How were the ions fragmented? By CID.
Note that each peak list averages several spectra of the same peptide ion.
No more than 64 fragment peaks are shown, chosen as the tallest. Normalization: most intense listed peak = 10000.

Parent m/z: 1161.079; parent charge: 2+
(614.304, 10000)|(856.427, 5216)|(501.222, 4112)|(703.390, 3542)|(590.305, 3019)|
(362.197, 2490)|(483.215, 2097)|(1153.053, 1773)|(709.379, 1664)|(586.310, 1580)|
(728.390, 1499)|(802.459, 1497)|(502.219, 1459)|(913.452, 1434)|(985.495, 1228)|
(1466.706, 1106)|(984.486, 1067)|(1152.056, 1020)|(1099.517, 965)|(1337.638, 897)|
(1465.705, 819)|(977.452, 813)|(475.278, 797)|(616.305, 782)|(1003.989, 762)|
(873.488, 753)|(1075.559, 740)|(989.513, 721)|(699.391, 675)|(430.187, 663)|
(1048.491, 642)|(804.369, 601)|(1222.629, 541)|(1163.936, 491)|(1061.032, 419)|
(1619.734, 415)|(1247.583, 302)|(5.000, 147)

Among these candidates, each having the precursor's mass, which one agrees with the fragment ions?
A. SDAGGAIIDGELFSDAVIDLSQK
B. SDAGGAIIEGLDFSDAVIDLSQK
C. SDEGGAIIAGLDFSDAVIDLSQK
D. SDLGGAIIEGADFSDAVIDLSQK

D, namely SDLGGAIIEGADFSDAVIDLSQK. b and y ions matched to peaks: 9 for A, 11 for B, 11 for C and 17 for D.

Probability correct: 0.99
Matched peaks: 362.197: y3, 430.187: b5, 475.278: y4, 483.215: b6-H2O, 501.222: b6, 502.219: b6 M+1, 586.310: a7, 590.305: y5, 614.304: b7, 703.390: y6, 709.379: b8-H2O, 802.459: y7, 856.427: b9, 873.488: y8, 913.452: b10, 984.486: b11, 985.495: b11 M+1, 1075.559: y10, 1099.517: b12, 1152.056: precursor-H2O++, 1222.629: y11, 1337.638: y12, 1465.705: y14, 1466.706: y14 M+1